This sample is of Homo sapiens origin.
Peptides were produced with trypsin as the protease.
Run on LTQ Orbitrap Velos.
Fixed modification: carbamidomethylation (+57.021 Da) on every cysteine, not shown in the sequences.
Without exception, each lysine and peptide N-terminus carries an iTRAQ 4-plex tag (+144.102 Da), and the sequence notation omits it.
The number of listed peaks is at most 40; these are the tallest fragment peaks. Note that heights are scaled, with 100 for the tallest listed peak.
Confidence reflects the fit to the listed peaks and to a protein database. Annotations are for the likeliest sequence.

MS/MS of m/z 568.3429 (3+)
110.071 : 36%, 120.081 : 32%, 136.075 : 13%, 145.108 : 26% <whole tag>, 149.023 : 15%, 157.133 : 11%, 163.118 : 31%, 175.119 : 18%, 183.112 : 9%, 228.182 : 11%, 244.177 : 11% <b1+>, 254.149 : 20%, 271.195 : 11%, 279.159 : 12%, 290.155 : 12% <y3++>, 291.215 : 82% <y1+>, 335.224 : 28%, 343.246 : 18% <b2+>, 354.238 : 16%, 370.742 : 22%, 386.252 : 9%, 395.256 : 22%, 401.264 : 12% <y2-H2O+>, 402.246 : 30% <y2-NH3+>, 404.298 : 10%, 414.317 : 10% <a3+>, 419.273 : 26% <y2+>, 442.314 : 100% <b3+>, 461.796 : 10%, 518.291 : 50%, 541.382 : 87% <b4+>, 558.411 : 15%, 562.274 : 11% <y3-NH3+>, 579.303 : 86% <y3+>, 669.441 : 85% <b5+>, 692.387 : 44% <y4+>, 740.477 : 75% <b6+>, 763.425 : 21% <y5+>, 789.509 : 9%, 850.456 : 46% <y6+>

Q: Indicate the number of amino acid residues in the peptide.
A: 13 amino acid residues.

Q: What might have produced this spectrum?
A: VVVVQAISALCQK
Reliability: 99%
Alternative assignments: none close

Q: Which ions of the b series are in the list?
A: b1, b2, b3, b4, b5 and b6.

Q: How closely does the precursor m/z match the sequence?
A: We calculate m/z 568.3424, so the error is +0.8 ppm.

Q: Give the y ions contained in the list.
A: y1, y2, y3, y4, y5 and y6.

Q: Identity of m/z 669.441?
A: m/z 669.441 is due to b5+, that is, the first 5 residues (VVVVQ), charge 1+.